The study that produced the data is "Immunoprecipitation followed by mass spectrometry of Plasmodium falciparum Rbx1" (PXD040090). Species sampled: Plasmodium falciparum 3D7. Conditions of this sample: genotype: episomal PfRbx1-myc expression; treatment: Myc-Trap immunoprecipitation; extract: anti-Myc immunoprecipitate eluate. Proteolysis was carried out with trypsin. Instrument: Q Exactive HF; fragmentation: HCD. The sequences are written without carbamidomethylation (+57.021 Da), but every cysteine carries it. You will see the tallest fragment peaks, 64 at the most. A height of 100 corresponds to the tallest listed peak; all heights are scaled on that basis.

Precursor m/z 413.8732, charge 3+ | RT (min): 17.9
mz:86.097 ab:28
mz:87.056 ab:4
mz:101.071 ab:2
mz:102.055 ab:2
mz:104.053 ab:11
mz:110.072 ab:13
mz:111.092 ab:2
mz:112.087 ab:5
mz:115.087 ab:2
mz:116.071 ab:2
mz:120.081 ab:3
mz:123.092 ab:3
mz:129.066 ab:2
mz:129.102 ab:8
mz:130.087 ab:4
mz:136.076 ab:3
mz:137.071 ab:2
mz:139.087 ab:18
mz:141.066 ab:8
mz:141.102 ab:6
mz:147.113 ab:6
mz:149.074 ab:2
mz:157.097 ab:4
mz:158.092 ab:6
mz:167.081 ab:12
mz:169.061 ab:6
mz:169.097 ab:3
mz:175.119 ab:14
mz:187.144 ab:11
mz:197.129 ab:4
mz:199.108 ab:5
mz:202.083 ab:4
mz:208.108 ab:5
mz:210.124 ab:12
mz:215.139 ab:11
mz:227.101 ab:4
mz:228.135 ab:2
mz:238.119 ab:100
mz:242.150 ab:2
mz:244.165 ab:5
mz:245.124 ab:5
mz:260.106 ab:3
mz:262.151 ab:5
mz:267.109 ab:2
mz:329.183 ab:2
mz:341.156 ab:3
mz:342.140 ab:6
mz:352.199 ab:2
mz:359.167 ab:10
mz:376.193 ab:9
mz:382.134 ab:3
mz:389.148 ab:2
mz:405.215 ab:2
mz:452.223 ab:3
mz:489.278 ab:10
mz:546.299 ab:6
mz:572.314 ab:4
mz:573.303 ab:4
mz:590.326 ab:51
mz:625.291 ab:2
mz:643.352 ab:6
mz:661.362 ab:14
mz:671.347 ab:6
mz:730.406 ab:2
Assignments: 147.11 (y1 +K), 244.17 (y2 +P), 625.29 (y5 +DEH), 260.11 (b2 +MQ), 389.15 (b3 +E), 129.10 (y1-H2O), 130.09 (y1-NH3), 86.10 (immonium L/I), 101.07 (immonium Q), 102.06 (immonium E), 104.05 (immonium M), 110.07 (immonium H)
Rank 1: MQEIIDEHPK, 0.90
Mods: none
Chemical formula: C53H86N14O18S
Monoisotopic mass: 1238.5965 Da
Intensity explained: 17%
Taxon: Plasmodium falciparum
Neutral mass: 1238.598 Da
Order taken from the database: M1-Q2, D6-H8